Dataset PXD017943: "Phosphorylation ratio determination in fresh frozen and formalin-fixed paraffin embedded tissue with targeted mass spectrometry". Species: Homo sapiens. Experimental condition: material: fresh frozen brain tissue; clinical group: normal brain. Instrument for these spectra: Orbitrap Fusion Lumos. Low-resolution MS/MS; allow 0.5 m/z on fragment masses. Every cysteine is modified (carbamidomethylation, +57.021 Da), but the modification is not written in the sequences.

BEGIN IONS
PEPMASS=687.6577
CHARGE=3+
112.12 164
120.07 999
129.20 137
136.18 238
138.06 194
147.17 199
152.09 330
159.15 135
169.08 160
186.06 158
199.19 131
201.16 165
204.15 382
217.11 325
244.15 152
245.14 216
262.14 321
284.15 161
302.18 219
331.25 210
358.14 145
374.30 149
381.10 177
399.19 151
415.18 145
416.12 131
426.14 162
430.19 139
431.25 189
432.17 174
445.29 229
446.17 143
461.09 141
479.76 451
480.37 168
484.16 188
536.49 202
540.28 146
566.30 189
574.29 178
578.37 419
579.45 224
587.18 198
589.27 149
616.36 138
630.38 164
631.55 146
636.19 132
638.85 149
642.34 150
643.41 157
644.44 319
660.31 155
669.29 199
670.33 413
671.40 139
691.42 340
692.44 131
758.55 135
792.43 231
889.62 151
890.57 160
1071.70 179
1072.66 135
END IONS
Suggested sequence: FNGEDIDTIS(+79.97)PTLGFNIK
Match confidence: 95%
Alternative assignments: nothing close
Modified residues: phosphorylation on S10; Precursor error: +0.4 ppm; Intensity explained: 38%; Bond coverage: 7 of 17; Protein: ADP-ribosylation factor-like protein 2 (ARL2, P36404); Taxon: Homo sapiens; Precursor neutral mass: 2059.951 Da; Order taken from the database: F1-N2, G3-S10, G14-F15, N16-I17
Peak assignments:
- 147.17: y1
- 374.30: y3
- 578.37: y5
- 691.42: y6
- 792.43: y7
- 889.62: y8
- 445.29: y8++
- 262.14: b2
- 479.76: y9-H3PO4++
- 536.49: y10-H3PO4++
- 644.44: y12-H3PO4++
- 758.55: y14-H3PO4++
- 244.15: b2-H2O
- 245.14: b2-NH3
- 302.18: b3-NH3
- 430.19: b4-H2O
- 120.07: imm. F
- 692.44: y6 M+1